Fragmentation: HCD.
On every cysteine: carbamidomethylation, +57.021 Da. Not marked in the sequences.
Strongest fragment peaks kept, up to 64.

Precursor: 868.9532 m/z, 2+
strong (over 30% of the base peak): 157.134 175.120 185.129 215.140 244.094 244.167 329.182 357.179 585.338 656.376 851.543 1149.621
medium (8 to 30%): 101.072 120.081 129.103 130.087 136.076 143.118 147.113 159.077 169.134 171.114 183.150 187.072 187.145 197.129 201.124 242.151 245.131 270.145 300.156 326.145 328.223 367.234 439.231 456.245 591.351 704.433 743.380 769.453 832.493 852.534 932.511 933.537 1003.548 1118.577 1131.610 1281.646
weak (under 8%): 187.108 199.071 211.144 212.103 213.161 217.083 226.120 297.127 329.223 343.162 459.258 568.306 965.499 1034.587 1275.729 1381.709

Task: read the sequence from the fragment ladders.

With m/z 868.9532 and charge 2+, the precursor has a neutral mass of 1735.892 Da.

y series, reading in from the C-terminus, initial value water plus a proton (19.018):
y1 147.113: +128.095 = K
y(n) 585.338: +438.225 = a gap, not read here
y(n) 656.376: +71.038 = A
y(n) 769.453: +113.077 = L/I
y(n) 932.511: +163.058 = Y
y(n) 1003.548: +71.037 = A
y(n) 1118.577: +115.029 = D
y(n) 1281.646: +163.069 = Y
Difference between MH+ and the last y ion: 455.25 = a gap, not read here

b series, reading in from the N-terminus, initial value a proton (1.007):
b(n) 187.072: +186.065 = a gap that fits W, or A + D, or E + G (order open)
b(n) 244.094: +57.022 = G
b(n) 357.179: +113.085 = L/I
b(n) 456.245: +99.066 = V

Result: [gap 186.065]GLVYDAYLA[gap 438.225]K, incomplete where a mass is shown. Leu and Ile weigh the same, so both are written L.

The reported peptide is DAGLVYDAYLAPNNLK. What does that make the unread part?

186.065: DA, 186.064 by calculation
438.225: PNNL, 438.223 by calculation
Total: 1735.878 Da calculated, 1735.892 Da from the precursor.

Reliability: very strong, 99%
Identified fragments:
129.103 → y1-H2O+
130.087 → y1-NH3+
136.076 → immonium Y
147.113 → y1+
159.077 → a2+
187.072 → b2+
242.151 → internal AGL
244.094 → b3+
326.145 → internal PNN
329.182 → a4+
357.179 → b4+
439.231 → internal PNNL
456.245 → b5+
568.306 → y5-NH3+
585.338 → y5+
656.376 → y6+
769.453 → y7+
932.511 → y8+
1003.548 → y9+
1118.577 → y10+
1281.646 → y11+